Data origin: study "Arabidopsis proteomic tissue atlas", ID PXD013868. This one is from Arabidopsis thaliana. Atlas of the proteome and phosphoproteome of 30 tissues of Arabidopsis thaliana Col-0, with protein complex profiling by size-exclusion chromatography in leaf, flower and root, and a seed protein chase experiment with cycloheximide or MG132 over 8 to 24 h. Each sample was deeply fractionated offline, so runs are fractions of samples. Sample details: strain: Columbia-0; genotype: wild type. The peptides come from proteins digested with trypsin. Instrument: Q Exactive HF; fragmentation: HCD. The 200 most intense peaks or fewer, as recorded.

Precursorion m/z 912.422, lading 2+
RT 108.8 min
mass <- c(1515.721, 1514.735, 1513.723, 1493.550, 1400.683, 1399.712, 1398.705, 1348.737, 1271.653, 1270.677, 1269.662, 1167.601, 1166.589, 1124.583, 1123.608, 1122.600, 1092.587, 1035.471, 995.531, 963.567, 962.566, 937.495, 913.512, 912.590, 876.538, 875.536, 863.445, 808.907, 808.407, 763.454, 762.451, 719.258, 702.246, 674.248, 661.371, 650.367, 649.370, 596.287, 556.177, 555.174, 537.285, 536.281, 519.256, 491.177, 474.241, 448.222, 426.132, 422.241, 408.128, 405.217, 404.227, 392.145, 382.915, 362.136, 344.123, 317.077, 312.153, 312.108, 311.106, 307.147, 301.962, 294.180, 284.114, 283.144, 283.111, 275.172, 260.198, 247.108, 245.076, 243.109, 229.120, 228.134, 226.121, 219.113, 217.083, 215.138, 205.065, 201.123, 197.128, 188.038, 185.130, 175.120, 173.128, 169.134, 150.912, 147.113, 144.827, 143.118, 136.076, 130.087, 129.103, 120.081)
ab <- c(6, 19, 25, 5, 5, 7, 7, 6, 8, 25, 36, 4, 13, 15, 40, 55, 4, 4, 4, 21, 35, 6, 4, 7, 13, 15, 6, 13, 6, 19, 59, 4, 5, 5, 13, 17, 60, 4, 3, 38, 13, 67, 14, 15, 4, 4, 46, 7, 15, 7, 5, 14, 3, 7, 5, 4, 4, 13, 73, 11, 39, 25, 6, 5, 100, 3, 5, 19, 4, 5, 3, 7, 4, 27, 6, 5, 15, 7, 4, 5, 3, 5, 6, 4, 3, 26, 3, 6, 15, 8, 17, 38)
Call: M[+15.9949]YDEFC[+57.0215]SILLNQFK (99%)
Intensity explained: 75%
Bond coverage: 12 of 13
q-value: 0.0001
Fragment ions: y1 = 147.113, y2 = 294.180, y3 = 422.241, y4 = 536.281, y5 = 649.370, y6 = 762.451, y7 = 875.536, y8 = 962.566, y9 = 1122.600, y10 = 1269.662, y11 = 1398.705, y12 = 1513.723, b2 = 311.106, b3 = 426.132, b4 = 555.174, b5 = 702.246, y1-H2O = 129.103, y1-NH3 = 130.087, y3-H2O = 404.227, y3-NH3 = 405.217, y4-NH3 = 519.256, b2-CH4SO = 247.108, b3-CH4SO = 362.136, b3-H2O = 408.128, b4-CH4SO = 491.177, a2 = 283.111, a5 = 674.248, internal SI-CO = 173.128, internal SI = 201.123, internal DE-CO = 217.083, internal LN = 228.134, internal NQ = 243.109, internal DE = 245.076, internal DEF = 392.145, internal C[+57.0215]SIL = 474.241, Imm-F = 120.081, Imm-Y = 136.076, a2+i = 284.114, b2+i = 312.108, y4+i = 537.285, b4+i = 556.177, y6+i = 763.454, y7+i = 876.538, y8+i = 963.567, y9+i = 1123.608, y11+i = 1399.712, y12+i = 1514.735